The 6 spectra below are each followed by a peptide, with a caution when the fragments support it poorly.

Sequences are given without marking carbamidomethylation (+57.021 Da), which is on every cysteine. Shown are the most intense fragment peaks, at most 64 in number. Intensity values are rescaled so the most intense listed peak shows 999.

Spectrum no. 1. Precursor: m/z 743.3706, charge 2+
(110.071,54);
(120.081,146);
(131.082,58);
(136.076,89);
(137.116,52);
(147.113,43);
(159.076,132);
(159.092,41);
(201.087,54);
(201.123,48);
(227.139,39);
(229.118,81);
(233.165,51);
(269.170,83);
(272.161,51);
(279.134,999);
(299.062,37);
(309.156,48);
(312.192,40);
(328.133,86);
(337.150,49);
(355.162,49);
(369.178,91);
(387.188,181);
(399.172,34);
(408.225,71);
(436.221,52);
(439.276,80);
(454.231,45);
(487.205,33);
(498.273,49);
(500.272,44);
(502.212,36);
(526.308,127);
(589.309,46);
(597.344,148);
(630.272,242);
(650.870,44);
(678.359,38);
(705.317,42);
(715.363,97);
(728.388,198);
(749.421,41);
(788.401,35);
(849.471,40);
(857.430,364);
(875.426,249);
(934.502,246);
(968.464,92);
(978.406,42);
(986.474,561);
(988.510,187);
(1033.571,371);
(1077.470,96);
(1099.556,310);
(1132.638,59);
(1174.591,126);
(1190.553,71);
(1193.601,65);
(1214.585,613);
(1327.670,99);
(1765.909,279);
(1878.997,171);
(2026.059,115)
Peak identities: y11 = 1214.585; y9 = 986.474; y8 = 857.430; y10 = 1099.556; y7 = 728.388; b4 = 387.188; y6 = 597.344; b2 = 159.076; y5 = 526.308; y12 = 1327.670; y9-H2O = 968.464; b4-H2O = 369.178; y2 = 269.170; y4 = 439.276; a2 = 131.082; y1-H2O = 137.116; b3 = 272.161; b5 = 500.272; internal DLEE = 487.205
What it could be:
1) SAIDLEEMASGLNK[Label:13C(6)15N(2)] [0.99]
Formula: C55[13C]6H104N14[15N]2O24S
Calculated mass: 1484.7272 Da
Mass error: -0.4 ppm
Organism: Homo sapiens

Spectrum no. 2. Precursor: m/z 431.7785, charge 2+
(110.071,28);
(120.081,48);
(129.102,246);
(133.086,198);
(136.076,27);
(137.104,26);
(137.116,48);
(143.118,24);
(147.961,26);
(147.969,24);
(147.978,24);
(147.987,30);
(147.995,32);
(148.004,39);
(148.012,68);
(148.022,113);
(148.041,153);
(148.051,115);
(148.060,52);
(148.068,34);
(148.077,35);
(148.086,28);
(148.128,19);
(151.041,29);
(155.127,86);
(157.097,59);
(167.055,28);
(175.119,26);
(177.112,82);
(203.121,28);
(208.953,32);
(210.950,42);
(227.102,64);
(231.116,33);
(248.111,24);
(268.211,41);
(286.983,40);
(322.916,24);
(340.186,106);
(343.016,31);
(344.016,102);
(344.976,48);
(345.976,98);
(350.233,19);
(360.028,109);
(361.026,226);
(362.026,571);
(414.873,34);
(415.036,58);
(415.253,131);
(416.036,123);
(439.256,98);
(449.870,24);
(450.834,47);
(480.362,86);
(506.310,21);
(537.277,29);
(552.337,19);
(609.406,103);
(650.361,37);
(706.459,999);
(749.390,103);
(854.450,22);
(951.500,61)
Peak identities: y6 = 706.459; a2 = 129.102; internal PEL = 340.186; y5 = 609.406; internal VPEL = 439.256; y1 = 155.127; y4 = 480.362; b2 = 157.097; y1-H2O = 137.116; y2 = 268.211; internal PELVL = 552.337
What it could be:
1) GVPELVLK[Label:13C(6)15N(2)] [0.98]
Formula: C34[13C]6H71N7[15N]2O11
Calculated mass: 861.5415 Da
Mass error: +1.1 ppm
Organism: Homo sapiens

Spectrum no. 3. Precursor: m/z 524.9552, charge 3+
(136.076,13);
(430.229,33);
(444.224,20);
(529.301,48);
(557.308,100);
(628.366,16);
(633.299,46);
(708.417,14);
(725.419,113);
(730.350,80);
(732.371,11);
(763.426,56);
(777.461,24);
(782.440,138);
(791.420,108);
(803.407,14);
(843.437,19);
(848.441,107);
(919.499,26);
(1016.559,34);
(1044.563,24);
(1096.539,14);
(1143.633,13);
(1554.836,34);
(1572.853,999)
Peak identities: p = 1572.853; y8 = 782.440; y7 = 725.419; b6 = 791.420; b7 = 848.441; b4 = 557.308; a6 = 763.426; y5 = 529.301; y10 = 1016.559; y4 = 430.229; y9 = 919.499; b9 = 1044.563; b3 = 444.224; y6 = 628.366; immonium Y = 136.076; b10 = 1143.633
What it could be:
1) R[Label:13C(6)15N(4)]YNIPHGPVVGSTR[Label:13C(6)15N(4)] [0.99]
Formula: C56[13C]12H109N15[15N]8O19
Calculated mass: 1571.8435 Da
Mass error: +0.1 ppm
Organism: Homo sapiens

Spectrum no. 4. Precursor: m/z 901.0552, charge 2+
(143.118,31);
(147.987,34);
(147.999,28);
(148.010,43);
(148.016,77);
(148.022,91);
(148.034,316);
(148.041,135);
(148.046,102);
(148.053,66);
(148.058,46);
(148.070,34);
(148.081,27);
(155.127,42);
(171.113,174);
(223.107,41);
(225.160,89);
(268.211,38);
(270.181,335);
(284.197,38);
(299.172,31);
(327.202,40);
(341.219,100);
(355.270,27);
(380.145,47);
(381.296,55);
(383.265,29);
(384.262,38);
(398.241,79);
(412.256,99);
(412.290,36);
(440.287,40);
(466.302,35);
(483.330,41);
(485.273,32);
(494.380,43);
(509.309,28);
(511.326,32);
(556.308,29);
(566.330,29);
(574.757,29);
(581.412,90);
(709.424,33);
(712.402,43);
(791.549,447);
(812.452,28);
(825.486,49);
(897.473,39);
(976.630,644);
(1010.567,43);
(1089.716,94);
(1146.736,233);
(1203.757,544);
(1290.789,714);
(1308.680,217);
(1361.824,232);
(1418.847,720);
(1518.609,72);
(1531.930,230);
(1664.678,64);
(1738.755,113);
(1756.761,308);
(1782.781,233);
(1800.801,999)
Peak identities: y15 = 1418.847; y13 = 1290.789; y9 = 976.630; y12 = 1203.757; y7 = 791.549; b3 = 270.181; y11 = 1146.736; y14 = 1361.824; y16 = 1531.930; b2 = 171.113; internal AVLG = 341.219; y10 = 1089.716; y5 = 581.412; y3 = 381.296; b10 = 825.486; y4 = 494.380; b12 = 1010.567; b9 = 712.402; y1 = 155.127; a6 = 483.330; b5 = 440.287; y2 = 268.211; internal AVL = 284.197; a5 = 412.290; b6 = 511.326; internal IGQ = 299.172; a2 = 143.118; b4 = 383.265; a4 = 355.270
What it could be:
1) VAVLGASGGIGQPLSLLLK[Label:13C(6)15N(2)] [0.99]
Formula: C76[13C]6H145N19[15N]2O23
Calculated mass: 1800.0964 Da
Mass error: -0.3 ppm
Organism: Homo sapiens

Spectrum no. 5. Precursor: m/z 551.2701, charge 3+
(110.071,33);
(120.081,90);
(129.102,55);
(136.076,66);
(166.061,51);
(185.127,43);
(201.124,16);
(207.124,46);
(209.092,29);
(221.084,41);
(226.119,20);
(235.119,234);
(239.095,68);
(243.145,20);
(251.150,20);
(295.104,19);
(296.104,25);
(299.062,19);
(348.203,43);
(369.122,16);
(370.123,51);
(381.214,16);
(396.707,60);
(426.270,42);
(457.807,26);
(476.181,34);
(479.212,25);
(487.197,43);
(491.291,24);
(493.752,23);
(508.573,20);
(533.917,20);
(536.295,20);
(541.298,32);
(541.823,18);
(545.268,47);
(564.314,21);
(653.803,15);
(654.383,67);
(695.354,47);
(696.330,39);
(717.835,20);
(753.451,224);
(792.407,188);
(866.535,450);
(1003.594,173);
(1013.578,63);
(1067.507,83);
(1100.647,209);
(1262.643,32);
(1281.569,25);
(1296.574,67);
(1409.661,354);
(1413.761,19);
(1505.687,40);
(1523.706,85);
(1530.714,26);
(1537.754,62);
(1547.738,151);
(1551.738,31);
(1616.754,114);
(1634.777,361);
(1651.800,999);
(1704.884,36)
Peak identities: p = 1651.800; y12 = 1409.661; y9 = 1067.507; y11 = 1296.574; y13 = 1537.754; y1-H2O = 129.102; p-H2O^3 = 545.268; b13 = 1505.687; y12-H2O^2 = 696.330; b12^2 = 717.835; b2 = 243.145; b2-NH3 = 226.119; y2-NH3 = 201.124; b11^2 = 653.803
What it could be:
1) NKLNDLEEALQQAK plus a calcium ion in place of two protons (+37.947 Da), site not determined [0.40]

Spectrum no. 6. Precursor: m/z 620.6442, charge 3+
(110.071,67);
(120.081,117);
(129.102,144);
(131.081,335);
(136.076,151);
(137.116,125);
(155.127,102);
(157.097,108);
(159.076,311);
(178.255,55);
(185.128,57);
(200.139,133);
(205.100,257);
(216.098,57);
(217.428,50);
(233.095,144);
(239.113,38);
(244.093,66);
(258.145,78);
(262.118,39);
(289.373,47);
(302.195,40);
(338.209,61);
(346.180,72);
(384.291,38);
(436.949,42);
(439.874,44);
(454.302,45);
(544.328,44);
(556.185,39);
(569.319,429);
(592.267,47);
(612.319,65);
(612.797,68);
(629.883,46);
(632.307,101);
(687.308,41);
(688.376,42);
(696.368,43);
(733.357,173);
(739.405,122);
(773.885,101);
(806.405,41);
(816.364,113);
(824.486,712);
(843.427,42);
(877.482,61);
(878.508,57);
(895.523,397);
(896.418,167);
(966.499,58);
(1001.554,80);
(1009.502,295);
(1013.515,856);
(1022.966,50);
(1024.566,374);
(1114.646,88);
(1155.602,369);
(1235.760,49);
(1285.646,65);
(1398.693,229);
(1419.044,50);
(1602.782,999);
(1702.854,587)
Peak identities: y14 = 1602.782; y7 = 824.486; y8 = 895.523; y9 = 1024.566; y10 = 1155.602; a2 = 131.081; b2 = 159.076; y12 = 1398.693; immonium Y = 136.076; internal VG-CO = 129.102; y1-H2O = 137.116; immonium F = 120.081; internal VG = 157.097; y1 = 155.127; b3 = 258.145; internal NE = 244.093; internal NE-CO = 216.098; y3 = 454.302; b7-H2O = 687.308; internal FN = 262.118
What it could be:
1) SAVGFNEMEAPTTAYK[Label:13C(6)15N(2)]K[Label:13C(6)15N(2)] [0.99]
Formula: C69[13C]12H126N16[15N]4O27S
Calculated mass: 1858.9106 Da
Mass error: +0.1 ppm
Organism: Homo sapiens

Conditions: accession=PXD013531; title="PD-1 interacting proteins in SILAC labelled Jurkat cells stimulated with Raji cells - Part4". The biological material was derived from Homo sapiens. Cleaved with trypsin. Analysis was carried out on Orbitrap Fusion Lumos. Peaks come from MaxQuant's processed lists, in which most multiply charged fragments are given as 1+.